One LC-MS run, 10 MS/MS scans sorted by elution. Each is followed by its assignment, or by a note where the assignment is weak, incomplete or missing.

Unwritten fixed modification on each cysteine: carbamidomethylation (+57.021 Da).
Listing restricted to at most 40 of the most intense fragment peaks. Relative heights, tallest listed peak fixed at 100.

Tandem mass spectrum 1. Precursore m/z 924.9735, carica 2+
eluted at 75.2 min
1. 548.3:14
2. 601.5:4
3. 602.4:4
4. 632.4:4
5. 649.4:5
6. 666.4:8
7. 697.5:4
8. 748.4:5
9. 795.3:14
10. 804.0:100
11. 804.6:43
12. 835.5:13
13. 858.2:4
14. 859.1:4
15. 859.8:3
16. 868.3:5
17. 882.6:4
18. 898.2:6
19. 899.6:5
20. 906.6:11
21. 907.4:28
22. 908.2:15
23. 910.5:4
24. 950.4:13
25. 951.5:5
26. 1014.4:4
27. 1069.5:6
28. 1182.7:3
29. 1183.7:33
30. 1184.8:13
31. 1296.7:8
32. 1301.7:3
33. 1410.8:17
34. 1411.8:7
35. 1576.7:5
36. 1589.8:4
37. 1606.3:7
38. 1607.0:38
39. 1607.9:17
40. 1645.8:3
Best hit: NQPVNINLDSSITQDGK[+6.0201], 0.90
Explained peaks: 1069.5 y10, 1183.7 y11, 1296.7 y12, 1410.8 y13, 1607.0 y15, 804.0 y15²⁺, 666.4 b6, 1182.7 b11, 1589.8 y15-NH3, 859.1 y16-H2O²⁺, 1184.8 y11 iso1, 1411.8 y13 iso1, 1607.9 y15 iso1

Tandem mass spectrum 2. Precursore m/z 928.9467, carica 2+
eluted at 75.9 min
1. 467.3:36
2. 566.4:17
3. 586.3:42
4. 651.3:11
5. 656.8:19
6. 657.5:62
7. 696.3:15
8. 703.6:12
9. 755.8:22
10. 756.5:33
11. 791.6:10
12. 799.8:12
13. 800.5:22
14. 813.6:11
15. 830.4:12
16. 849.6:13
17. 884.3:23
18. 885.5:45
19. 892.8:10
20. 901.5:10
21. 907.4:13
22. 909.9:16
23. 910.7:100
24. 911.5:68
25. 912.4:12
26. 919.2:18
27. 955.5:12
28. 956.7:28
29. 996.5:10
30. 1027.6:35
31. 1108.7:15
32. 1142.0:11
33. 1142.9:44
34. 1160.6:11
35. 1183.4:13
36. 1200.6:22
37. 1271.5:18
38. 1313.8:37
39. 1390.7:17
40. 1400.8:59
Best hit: WAAQSGNDAAEVALYER[+6.0201], 0.99
Explained peaks: 586.3 y4, 657.5 y5, 756.5 y6, 885.5 y7, 956.7 y8, 1027.6 y9, 1142.9 y10, 1313.8 y12, 1400.8 y13, 800.5 y15²⁺, 830.4 b8, 901.5 b9, 1200.6 b12, 1271.5 b13, 791.6 y15-H2O²⁺, 813.6 b8-NH3, 884.3 b9-NH3, 955.5 b10-NH3

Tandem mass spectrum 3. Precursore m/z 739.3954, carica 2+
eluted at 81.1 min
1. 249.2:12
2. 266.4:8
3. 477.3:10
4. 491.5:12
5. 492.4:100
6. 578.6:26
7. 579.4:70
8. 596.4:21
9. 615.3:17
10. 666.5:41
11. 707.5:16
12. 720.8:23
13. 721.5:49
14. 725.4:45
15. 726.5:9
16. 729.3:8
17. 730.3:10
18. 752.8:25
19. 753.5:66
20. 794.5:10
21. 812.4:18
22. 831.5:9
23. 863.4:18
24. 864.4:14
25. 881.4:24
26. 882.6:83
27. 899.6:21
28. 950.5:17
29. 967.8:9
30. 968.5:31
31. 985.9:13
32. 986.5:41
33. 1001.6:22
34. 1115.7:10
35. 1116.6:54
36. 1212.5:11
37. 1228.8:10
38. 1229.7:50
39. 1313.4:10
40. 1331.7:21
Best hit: not identified

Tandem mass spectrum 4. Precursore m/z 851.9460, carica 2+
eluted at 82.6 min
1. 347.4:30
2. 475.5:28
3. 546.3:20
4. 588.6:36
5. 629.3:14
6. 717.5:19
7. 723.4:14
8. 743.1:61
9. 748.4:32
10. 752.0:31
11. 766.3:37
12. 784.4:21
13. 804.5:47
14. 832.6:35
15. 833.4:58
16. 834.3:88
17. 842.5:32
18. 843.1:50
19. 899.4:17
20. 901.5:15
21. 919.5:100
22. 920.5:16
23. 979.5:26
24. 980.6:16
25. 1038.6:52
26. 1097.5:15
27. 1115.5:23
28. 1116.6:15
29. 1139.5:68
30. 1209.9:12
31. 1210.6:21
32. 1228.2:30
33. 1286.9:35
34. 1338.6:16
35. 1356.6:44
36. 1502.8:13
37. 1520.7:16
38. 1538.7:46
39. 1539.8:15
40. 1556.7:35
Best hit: TVSEFTLDSEIQTVK[+6.0201], 0.75; alternatively other, 0.25
Explained peaks: 723.4 y6, 1038.6 y9, 1139.5 y10, 1286.9 y11, 1502.8 y13, 752.0 y13²⁺, 546.3 b5-H2O, 843.1 precursor-H2O²⁺

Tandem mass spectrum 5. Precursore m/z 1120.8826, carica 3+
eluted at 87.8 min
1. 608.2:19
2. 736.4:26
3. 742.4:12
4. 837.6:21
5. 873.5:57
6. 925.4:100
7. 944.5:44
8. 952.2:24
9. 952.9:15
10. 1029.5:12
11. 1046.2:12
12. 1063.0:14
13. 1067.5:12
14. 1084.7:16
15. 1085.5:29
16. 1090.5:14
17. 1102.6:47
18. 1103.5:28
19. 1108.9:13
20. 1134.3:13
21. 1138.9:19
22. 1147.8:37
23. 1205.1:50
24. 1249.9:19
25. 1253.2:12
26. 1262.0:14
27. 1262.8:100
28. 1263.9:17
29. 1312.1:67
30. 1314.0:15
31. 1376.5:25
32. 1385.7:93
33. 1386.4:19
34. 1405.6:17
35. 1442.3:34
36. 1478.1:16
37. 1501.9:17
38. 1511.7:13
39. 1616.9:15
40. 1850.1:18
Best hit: K[+6.0201]TELIFVDDNSQDGSVEEVDALAHQGYNVR[+6.0201], 0.90
Explained peaks: 742.4 y6, 1249.9 y11, 1850.1 y17, 925.4 y17²⁺, 1090.5 y20²⁺, 1147.8 y21²⁺, 1205.1 y22²⁺, 1262.8 y23²⁺, 1312.1 y24²⁺, 1385.7 y25²⁺, 1442.3 y26²⁺, 837.6 b7, 952.9 b8, 1067.5 b9, 1511.7 b13, 1138.9 y21-H2O²⁺

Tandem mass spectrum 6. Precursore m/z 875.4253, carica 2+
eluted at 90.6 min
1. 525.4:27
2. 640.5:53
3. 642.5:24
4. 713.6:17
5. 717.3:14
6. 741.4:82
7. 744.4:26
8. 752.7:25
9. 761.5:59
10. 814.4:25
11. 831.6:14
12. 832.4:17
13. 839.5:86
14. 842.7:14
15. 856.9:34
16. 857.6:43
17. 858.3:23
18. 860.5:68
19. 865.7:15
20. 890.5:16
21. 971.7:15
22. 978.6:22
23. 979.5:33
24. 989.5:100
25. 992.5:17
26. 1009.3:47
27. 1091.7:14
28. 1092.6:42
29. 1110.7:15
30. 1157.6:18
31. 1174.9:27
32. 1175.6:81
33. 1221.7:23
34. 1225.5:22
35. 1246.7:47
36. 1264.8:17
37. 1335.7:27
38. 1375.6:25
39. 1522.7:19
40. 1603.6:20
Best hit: INFEAWELTDNTYK[+6.0201], 0.90
Explained peaks: 860.5 y7, 989.5 y8, 1175.6 y9, 1246.7 y10, 1375.6 y11, 1522.7 y12, 761.5 b6, 890.5 b7, 1157.6 y9-H2O, 744.4 b6-NH3

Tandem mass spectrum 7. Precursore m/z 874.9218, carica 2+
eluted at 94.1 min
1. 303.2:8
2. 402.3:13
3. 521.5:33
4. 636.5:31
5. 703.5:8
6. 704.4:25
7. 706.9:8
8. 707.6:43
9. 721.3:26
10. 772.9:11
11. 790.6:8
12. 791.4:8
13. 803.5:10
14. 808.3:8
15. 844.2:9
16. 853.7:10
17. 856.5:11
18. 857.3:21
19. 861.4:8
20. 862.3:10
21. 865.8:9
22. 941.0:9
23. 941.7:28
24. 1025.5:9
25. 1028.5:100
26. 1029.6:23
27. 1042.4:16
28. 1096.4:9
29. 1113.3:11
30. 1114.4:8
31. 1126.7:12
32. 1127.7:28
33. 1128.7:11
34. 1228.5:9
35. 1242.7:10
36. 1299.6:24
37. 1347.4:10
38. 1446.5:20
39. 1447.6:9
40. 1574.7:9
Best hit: GFNMGDVSAYADLVQR[+6.0201], 0.99
Explained peaks: 521.5 y4, 636.5 y5, 707.6 y6, 941.7 y8, 1028.5 y9, 1127.7 y10, 1242.7 y11, 1299.6 y12, 772.9 y14²⁺, 721.3 b7, 808.3 b8, 1042.4 b10, 1113.3 b11, 1228.5 b12, 706.9 y13-H2O²⁺, 703.5 b7-H2O, 704.4 b7-NH3, 790.6 b8-H2O, 791.4 b8-NH3, 861.4 b9-H2O, 862.3 b9-NH3, 1025.5 b10-NH3, 1096.4 b11-NH3, 865.8 precursor-H2O²⁺, 1029.6 y9 iso1, 1114.4 b11 iso1, 1128.7 y10 iso1

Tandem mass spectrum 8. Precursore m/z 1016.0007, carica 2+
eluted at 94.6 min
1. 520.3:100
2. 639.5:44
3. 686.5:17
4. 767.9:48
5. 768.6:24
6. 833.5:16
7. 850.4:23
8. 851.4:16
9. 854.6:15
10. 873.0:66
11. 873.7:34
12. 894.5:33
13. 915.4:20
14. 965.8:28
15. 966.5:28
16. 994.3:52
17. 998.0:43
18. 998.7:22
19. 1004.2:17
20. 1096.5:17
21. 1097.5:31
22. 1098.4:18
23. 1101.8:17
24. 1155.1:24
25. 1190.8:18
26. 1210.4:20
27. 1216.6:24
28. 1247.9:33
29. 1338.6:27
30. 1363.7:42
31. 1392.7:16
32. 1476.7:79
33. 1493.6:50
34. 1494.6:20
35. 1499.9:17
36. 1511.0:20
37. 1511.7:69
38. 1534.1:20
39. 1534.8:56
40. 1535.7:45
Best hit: ENPTIIFDCSTNLPTFR[+6.0201], 0.80; alternatively other, 0.20
Explained peaks: 639.5 y5, 854.6 y7, 1101.8 y9, 1216.6 y10, 1363.7 y11, 1476.7 y12, 894.5 y15²⁺, 1392.7 b12

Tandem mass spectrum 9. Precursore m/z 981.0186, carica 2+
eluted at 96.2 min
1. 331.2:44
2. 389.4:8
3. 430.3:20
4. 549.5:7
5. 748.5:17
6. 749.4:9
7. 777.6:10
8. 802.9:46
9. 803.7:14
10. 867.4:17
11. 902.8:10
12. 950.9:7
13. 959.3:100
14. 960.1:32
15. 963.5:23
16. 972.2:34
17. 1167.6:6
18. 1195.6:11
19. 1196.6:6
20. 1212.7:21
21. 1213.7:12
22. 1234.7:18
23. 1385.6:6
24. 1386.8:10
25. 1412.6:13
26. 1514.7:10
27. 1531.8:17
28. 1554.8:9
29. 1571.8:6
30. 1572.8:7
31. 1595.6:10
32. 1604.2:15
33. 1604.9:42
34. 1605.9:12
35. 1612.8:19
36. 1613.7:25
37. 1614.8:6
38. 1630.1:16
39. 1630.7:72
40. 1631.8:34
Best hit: INEPSWNETIEVLVPSK[+6.0201], 0.55; alternatively other, 0.45
Explained peaks: 549.5 y5, 777.6 y7, 1234.7 y11, 1604.9 y14, 802.9 y14²⁺, 867.4 y15²⁺, 1412.6 b12, 1167.6 b10-NH3, 972.2 precursor-H2O²⁺, 1605.9 y14 iso1

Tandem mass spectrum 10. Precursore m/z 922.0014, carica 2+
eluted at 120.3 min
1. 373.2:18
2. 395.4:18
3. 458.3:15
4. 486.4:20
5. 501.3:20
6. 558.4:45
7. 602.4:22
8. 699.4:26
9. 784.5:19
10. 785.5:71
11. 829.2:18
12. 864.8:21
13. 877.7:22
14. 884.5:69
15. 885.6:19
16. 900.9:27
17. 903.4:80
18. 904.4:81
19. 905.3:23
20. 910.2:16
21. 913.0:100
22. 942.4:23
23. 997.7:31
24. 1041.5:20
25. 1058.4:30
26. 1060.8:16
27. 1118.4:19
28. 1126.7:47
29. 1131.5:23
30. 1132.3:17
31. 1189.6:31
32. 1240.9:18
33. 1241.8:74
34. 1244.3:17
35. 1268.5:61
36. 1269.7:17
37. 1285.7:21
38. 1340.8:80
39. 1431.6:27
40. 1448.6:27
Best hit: QFNIVDEIVNIYELK[+6.0201], 0.99
Explained peaks: 395.4 y3, 558.4 y4, 785.5 y6, 884.5 y7, 997.7 y8, 1126.7 y9, 1241.8 y10, 1340.8 y11, 784.5 y13²⁺, 602.4 b5, 1285.7 b11, 373.2 b3-NH3, 486.4 b4-NH3, 699.4 b6-H2O, 942.4 b8-NH3, 1041.5 b9-NH3, 913.0 precursor-H2O²⁺, 885.6 y7 iso1

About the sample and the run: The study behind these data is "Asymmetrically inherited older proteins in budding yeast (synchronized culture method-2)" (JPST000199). In terms of species, the sample is from Saccharomyces cerevisiae. Recorded for this sample: run type: fraction series; material: daughter cells; time: one synchronized cell cycle from virgin G1 cells; fraction: 3. The digesting enzyme was trypsin. The peptides were measured on LTQ Orbitrap. Fragments were measured at unit resolution, so match them within 0.5 m/z.